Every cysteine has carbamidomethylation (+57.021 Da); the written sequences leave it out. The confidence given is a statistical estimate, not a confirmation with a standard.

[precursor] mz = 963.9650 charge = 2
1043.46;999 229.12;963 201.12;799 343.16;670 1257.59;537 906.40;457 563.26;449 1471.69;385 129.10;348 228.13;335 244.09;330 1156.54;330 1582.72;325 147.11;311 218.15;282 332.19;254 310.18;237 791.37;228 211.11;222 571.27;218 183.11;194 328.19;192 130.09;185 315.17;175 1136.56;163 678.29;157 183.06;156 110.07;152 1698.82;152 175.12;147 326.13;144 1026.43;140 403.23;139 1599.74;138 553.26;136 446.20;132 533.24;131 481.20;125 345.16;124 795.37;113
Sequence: EVVQDVTLHDLDCANAK [confident]
Formula: C80H131N23O30S
Precursor mass error: +0.1 ppm
Matched intensity: 90%
Bond coverage: 15 of 16
Residues whose order the peaks leave open: E1-V2
Fragment assignments: 1043.46 is y9, 229.12 is b2, 201.12 is a2, 343.16 is int VQD, 1257.59 is y11, 906.40 is y8, 563.26 is y5, 1471.69 is y13, 129.10 is y1-H2O, 228.13 is int VQ, 244.09 is int QD, 1156.54 is y10, 1582.72 is y14-NH3, 147.11 is y1, 218.15 is y2, 332.19 is y3, 310.18 is b3-H2O, 791.37 is y7, 211.11 is b2-H2O, 571.27 is b5, 328.19 is b3, 130.09 is y1-NH3, 315.17 is y3-NH3, 1136.56 is b10, 678.29 is y6, 110.07 is H immonium, 1698.82 is y15, 1026.43 is y9-NH3, 403.23 is y4, 1599.74 is y14, 553.26 is b5-H2O, 481.20 is int HDLD

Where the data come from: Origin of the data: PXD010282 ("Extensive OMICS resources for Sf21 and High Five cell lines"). The study covers Spodoptera frugiperda and Trichoplusia ni. The sample: strain: Sf21; material: cells; extract: tryptic peptides, high pH reversed-phase prefractionated; method: MaxQuant Andromeda peak list, HCD FTMS. Digested with trypsin. Charge deconvolution was applied to those fragments whose charge was readable.